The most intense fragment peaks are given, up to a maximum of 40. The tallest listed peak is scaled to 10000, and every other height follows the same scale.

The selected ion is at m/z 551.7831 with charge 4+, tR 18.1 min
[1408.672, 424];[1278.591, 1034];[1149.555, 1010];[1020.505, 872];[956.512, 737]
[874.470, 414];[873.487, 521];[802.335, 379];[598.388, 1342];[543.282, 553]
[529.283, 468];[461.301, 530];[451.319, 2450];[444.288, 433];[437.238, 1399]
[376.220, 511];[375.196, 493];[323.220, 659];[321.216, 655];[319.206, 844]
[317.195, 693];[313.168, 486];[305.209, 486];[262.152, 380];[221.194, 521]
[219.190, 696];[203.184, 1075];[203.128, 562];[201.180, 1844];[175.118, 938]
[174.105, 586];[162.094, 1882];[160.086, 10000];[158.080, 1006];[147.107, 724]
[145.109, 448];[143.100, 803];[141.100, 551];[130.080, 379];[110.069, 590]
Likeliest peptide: [iTRAQ8plex]-RPAEDM[Oxidation]EEEQAFK[iTRAQ8plex], very high
Modified residues: an iTRAQ 8-plex tag on the N-terminus, oxidation on M6 and an iTRAQ 8-plex tag on K13
Molecular formula: C80[13C]14H150N24[15N]2O32S
Calculated mass: 2203.1041 Da
Mass error: -0.3 ppm
Matched intensity: 23%
Taxon: Mus musculus
Residues whose order the peaks leave open: R1-D5, E9-A11
Annotation:
451.32: y1
437.24: b5^2
598.39: y2
1278.59: b8
1149.56: b7
1020.51: b6
956.51: b6-CH4SO
873.49: b5

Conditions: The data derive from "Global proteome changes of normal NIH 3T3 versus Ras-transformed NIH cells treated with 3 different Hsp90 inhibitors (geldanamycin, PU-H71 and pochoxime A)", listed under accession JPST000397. The sample was prepared from Mus musculus. Proteins were proteolysed with trypsin. The mass spectrometer used for acquisition was TripleTOF 5600.